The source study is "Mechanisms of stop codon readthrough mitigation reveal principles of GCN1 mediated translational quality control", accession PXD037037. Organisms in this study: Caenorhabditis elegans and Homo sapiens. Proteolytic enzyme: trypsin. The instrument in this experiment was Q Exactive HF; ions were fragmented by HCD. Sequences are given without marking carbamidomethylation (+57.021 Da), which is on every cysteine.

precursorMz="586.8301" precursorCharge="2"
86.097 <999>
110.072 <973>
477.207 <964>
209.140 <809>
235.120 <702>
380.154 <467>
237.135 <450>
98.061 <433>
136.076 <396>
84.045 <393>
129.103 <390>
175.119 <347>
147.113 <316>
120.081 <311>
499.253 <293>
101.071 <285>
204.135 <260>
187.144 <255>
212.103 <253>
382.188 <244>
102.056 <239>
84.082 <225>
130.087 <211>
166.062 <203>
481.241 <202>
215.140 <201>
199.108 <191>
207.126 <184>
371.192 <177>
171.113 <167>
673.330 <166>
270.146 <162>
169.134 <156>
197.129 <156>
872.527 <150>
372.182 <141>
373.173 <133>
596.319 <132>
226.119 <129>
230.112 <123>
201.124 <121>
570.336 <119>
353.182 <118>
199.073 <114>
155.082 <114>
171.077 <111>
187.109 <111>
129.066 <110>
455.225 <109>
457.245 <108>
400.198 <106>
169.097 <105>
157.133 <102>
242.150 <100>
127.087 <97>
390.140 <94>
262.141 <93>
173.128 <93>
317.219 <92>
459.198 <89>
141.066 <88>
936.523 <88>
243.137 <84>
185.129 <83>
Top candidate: HVYPVM[Oxidation]LIGK, firm, 99%
Theoretical neutral mass: 1171.6424 Da
Mass error: +2.8 ppm
Bond coverage: 7 of 9
Protein: ER membrane protein complex subunit 1 (emc-1, H2L0C0)
Location: 592-601
Protein's organism: Caenorhabditis elegans
Neutral mass: 1171.646 Da
Order not fixed by the main ion series: H1-V2, P4-V5
Peak annotations:
86.097 <999> imm. L/I
110.072 <973> imm. H
477.207 <964> unassigned
209.140 <809> a2
235.120 <702> unassigned
380.154 <467> unassigned
237.135 <450> b2
98.061 <433> unassigned
136.076 <396> imm. Y
84.045 <393> unassigned
129.103 <390> y1-18
175.119 <347> unassigned
147.113 <316> y1
120.081 <311> unassigned
499.253 <293> unassigned
101.071 <285> unassigned
204.135 <260> y2
187.144 <255> unassigned
212.103 <253> unassigned
382.188 <244> b3-18
102.056 <239> unassigned
84.082 <225> imm. K-17
130.087 <211> y1-17
166.062 <203> unassigned
481.241 <202> unassigned
215.140 <201> unassigned
199.108 <191> unassigned
207.126 <184> unassigned
371.192 <177> unassigned
171.113 <167> unassigned
673.330 <166> unassigned
270.146 <162> unassigned
169.134 <156> unassigned
197.129 <156> unassigned
872.527 <150> y8-64
372.182 <141> b6^2
373.173 <133> unassigned
596.319 <132> b5
226.119 <129> unassigned
230.112 <123> unassigned
201.124 <121> unassigned
570.336 <119> internal-PVM[Oxidation]LI
353.182 <118> unassigned
199.073 <114> unassigned
155.082 <114> unassigned
171.077 <111> unassigned
187.109 <111> y2-17
129.066 <110> unassigned
455.225 <109> unassigned
457.245 <108> internal-PVM[Oxidation]L
400.198 <106> b3
169.097 <105> unassigned
157.133 <102> unassigned
242.150 <100> unassigned
127.087 <97> unassigned
390.140 <94> unassigned
262.141 <93> unassigned
173.128 <93> unassigned
317.219 <92> y3
459.198 <89> unassigned
141.066 <88> unassigned
936.523 <88> y8
243.137 <84> unassigned
185.129 <83> unassigned